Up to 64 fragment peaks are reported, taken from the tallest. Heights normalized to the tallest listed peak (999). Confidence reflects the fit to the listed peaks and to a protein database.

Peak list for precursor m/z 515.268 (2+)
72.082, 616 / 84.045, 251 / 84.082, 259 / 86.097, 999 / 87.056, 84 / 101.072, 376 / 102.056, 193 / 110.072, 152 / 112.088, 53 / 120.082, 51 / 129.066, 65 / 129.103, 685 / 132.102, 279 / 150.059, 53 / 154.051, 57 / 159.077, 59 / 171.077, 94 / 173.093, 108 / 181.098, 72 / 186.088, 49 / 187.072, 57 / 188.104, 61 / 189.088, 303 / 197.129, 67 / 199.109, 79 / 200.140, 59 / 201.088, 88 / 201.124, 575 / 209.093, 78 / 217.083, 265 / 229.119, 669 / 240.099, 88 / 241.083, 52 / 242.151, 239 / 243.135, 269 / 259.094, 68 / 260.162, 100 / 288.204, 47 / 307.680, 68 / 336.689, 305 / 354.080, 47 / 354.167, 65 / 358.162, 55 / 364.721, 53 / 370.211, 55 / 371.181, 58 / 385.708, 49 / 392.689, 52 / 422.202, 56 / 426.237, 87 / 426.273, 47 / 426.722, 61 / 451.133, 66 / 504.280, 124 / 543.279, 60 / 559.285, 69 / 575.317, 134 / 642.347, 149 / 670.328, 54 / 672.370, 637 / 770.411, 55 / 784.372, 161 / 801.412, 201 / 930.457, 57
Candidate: VEEPASERL (very strong)
Molecular formula: C43H72N12O17
Explained intensity: 56%
From protein: Peroxisome proliferator-activated receptor gamma coactivator-related protein 1 (PPRC1, Q5VV67)
Position in protein: 1092-1100
Taxon: Homo sapiens
Observed mass: 1028.521 Da
Identified fragments: 72.082: immonium V, 84.045: immonium E-H2O, 86.097: immonium L/I, 102.056: immonium E, 112.088: immonium R-NH3, 132.102: y1, 159.077: AS internal, 189.088: SE-CO internal, 201.124: a2, 217.083: SE internal, 229.119: b2, 241.083: EE-H2O internal, 259.094: EE internal, 288.204: y2, 336.689: y6(2+), 358.162: b3, 504.280: y4, 575.317: y5, 672.370: y6, 801.412: y7, 930.457: y8

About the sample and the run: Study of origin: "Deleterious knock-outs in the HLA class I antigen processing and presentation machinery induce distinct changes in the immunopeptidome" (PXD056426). The sample comes from Homo sapiens. Sample conditions: strain: HAP1; material: cultured cells; extract: HLA class I immunopeptides (W6/32 immunoprecipitation). Proteolytic digestion was not part of the sample preparation. Fragmentation was carried out by HCD, with Q Exactive HF as the instrument.